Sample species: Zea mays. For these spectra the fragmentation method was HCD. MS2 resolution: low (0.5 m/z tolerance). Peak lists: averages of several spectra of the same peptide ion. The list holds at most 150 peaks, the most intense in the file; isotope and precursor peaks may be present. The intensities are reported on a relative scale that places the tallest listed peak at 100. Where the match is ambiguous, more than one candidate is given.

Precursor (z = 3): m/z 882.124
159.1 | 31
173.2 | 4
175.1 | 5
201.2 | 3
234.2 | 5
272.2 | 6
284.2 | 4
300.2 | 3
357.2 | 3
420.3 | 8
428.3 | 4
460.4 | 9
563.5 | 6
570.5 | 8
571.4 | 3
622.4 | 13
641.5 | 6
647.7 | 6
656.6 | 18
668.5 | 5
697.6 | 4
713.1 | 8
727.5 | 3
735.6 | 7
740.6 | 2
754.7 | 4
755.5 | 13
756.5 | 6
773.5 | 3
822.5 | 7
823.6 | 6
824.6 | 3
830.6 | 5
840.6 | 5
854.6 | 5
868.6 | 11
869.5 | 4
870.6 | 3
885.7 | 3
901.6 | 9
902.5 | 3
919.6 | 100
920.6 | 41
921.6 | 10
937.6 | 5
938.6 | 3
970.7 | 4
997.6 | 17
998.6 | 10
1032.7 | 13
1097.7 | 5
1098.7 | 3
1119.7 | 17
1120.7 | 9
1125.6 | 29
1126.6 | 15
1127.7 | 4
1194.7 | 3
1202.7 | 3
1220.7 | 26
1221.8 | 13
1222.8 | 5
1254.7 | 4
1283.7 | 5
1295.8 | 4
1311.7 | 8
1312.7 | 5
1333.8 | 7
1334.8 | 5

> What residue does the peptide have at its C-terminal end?
Lysine, K.

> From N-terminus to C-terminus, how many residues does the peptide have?
Its length is 25 residues.

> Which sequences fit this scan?
1) GRVGAEANLEQWLTSLPSLTTGESK 0.99

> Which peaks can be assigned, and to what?
159.1 is W immonium, 234.2 is y2, 420.3 is y4, 460.4 is y9 2+, 563.5 is b11 2+, 570.5 is b6, 571.4 is b6 isotope, 622.4 is y6, 641.5 is b7, 656.6 is b12 2+, 713.1 is b13 2+, 727.5 is a8, 735.6 is y7, 755.5 is b8, 756.5 is b8 isotope, 822.5 is y8, 840.6 is a9, 868.6 is b9, 869.5 is b9 isotope, 901.6 is y9-H2O, 919.6 is y9, 920.6 is y9 isotope, 997.6 is b10, 998.6 is b10 isotope, 1032.7 is y10, 1097.7 is a11, 1119.7 is y11, 1120.7 is y11 isotope, 1125.6 is b11, 1126.6 is b11 isotope, 1202.7 is y12-H2O, 1220.7 is y12, 1221.8 is y12 isotope, 1311.7 is b12, 1312.7 is b12 isotope, 1333.8 is y13, 1334.8 is y13 isotope

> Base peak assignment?
The annotation at m/z 919.6 is y9, which stands for the last 9 residues (PSLTTGESK), charge 1+.

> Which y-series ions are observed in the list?
y2, y4, y6, y7, y8, y9, y10, y11, y12 and y13.